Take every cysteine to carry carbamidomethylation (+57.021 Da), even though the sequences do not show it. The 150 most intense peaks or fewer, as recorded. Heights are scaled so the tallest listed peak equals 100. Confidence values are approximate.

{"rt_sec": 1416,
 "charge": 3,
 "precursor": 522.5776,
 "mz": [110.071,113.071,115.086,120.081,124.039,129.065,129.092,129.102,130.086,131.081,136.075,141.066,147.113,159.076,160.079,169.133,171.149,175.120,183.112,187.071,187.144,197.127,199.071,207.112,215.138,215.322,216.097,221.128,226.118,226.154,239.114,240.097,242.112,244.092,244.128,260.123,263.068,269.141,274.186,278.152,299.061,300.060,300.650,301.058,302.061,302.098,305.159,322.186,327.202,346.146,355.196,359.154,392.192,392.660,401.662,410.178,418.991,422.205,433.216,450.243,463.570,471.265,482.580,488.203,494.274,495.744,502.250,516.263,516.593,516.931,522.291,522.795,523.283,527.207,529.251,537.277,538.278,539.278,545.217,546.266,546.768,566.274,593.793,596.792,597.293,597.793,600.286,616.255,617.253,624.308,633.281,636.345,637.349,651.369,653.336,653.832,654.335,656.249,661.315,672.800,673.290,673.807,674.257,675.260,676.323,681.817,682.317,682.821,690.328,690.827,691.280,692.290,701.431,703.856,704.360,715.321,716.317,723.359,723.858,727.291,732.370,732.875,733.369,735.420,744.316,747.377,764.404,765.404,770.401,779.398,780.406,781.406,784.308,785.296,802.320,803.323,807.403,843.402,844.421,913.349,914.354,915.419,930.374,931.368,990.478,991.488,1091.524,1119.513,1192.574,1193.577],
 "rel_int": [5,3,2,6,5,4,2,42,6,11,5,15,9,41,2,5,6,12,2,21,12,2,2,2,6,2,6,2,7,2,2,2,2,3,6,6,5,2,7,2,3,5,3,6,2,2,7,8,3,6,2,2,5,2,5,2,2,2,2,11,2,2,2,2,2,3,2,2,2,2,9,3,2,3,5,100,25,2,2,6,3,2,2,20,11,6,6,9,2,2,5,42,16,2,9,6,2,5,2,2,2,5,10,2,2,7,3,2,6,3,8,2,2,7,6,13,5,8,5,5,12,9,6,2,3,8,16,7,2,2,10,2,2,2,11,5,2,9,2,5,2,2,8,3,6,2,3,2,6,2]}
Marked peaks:
175.120 → y1 +R
322.186 → y2 +F
450.243 → y3 +Q
537.277 → y4 +S
269.141 → y4 2+
636.345 → y5 +V
764.404 → y6 +Q
690.328 → y11 2+
187.071 → b2 +GE
302.098 → b3 +D
545.217 → b5 +KD
674.257 → b6 +E
802.320 → b7 +Q
401.662 → b7 2+
930.374 → b8 +Q
305.159 → y2-NH3
433.216 → y3-NH3
747.377 → y6-NH3
502.250 → y8-H2O 2+
1119.513 → y9-NH3
624.308 → y10-NH3 2+
681.817 → y11-NH3 2+
527.207 → b5-H2O
656.249 → b6-H2O
784.308 → b7-H2O
785.296 → b7-NH3
392.660 → b7-H2O 2+
913.349 → b8-NH3
159.076 → a2
216.097 → int(SQ)
244.128 → int(DK)
359.154 → int(DKD)
120.081 → F immonium
160.079 → a2 isotope
538.278 → y4 isotope
539.278 → y4 2nd isotope
637.349 → y5 isotope
675.260 → b6 isotope
682.317 → y11-NH3 2+ isotope
682.821 → y11-NH3 2+ 2nd isotope
690.827 → y11 2+ isotope
765.404 → y6 isotope
803.323 → b7 isotope
914.354 → b8-NH3 isotope
Top candidate: GEDKDEQQVSQFR (prob. 99%)
Modified residues: none
Calculated mass: 1564.7118 Da
Precursor mass error: -0.5 ppm
Explained intensity: 46%
Cleavages seen: 10 of 12
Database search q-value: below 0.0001
Protein match: Glycine N-methyltransferase (A0A7M6UCS4)
Protein's organism: Nasonia vitripennis
Measured neutral mass: 1564.711 Da
Order taken from the database: G1-E2, K4-D5
Apparently also in the isolation window: TGTITTFKDAHNMK [z=3] - y1 147.113, b3 260.123, y2 278.152, y3 392.192, y4 529.251, y5 600.286, y6 715.321, y8 990.478, y9 1091.524, y10 1192.574

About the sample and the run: Source organism: Nasonia vitripennis. The digestion used trypsin. Tandem mass spectra were obtained on Q Exactive HF.